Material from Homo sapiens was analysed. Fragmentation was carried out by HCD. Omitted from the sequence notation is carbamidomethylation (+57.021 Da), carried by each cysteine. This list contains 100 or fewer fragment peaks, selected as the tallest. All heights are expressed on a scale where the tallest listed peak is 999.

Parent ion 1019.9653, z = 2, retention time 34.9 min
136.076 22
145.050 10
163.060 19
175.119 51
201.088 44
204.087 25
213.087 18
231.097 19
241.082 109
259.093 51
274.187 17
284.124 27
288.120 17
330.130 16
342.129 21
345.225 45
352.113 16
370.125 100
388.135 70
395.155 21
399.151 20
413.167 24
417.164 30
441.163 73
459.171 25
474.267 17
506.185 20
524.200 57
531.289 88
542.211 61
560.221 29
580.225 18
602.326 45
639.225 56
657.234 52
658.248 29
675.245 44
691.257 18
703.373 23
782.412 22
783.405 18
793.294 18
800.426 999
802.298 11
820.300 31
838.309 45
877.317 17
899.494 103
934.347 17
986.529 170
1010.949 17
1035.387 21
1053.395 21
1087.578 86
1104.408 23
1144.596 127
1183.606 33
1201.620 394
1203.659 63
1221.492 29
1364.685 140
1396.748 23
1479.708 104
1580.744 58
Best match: EEEATDYGGTSVPTAGEAVR
P(correct): 0.99
PTMs: none | Molecular formula: C84H131N23O36 | Mass error: +1.6 ppm | Backbone bonds with an ion: 18 of 19 | Precursor neutral mass: 2037.916 Da
Annotation: 136.076 imm(Y); 175.119 y1; 201.088 internal-EA; 231.097 a2; 241.082 b2-H2O; 259.093 b2; 274.187 y2; 288.120 internal-ATD; 330.130 internal-EEA; 345.225 y3; 370.125 b3-H2O; 388.135 b3; 417.164 internal-EATD; 441.163 b4-H2O; 459.171 b4; 474.267 y4; 531.289 y5; 542.211 b5-H2O; 560.221 b5; 602.326 y6; 657.234 b6-H2O; 675.245 b6; 703.373 y7; 782.412 y8-H2O; 783.405 y8-NH3; 800.426 y8; 820.300 b7-H2O; 838.309 b7; 877.317 b8-H2O; 899.494 y9; 934.347 b9-H2O; 986.529 y10; 1035.387 b10-H2O; 1053.395 b10; 1087.578 y11; 1144.596 y12; 1183.606 y13-H2O; 1201.620 y13; 1221.492 b12-H2O; 1364.685 y14; 1479.708 y15; 1580.744 y16